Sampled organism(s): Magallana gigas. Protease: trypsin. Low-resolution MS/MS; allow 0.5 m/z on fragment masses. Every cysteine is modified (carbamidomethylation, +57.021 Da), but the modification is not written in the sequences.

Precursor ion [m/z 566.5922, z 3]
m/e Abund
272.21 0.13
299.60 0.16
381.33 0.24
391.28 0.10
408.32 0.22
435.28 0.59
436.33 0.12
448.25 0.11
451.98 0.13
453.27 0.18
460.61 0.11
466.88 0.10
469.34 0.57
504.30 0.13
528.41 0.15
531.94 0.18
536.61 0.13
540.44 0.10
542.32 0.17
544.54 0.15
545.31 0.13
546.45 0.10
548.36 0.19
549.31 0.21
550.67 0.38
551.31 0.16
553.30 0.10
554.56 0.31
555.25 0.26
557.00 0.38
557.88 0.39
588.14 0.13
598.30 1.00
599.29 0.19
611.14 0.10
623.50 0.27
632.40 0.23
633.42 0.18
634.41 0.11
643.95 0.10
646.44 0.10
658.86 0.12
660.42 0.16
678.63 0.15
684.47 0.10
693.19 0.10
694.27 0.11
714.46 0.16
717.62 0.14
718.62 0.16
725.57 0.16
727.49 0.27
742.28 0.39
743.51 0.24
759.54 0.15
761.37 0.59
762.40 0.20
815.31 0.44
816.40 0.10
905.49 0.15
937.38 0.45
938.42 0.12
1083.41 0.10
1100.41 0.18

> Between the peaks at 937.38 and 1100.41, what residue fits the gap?
The distance between the peaks is 163.03, which fits the residue mass of tyrosine (Y), 163.06.

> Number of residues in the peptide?
A total of 13 residues.

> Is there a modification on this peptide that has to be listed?
Negative.

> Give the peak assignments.
272.21: y2 +PR
435.28: y3 +Y
598.30: y4 +Y
761.37: y5 +Y
381.33: y5^2+
727.49: y11^2+
694.27: b6
937.38: b8 +NE
469.34: b8^2+
1100.41: b9 +Y
550.67: b9^2+
632.40: b10^2+ +Y
436.33: y3 iso1
599.29: y4 iso1
938.42: b8 iso1

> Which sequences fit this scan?
MISTFNNEYYYPR
Conf.: very high

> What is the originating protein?
Ig-like domain-containing protein (A0A8W8NE56), residues 29 to 41; it is shared, with other genes numbering 3.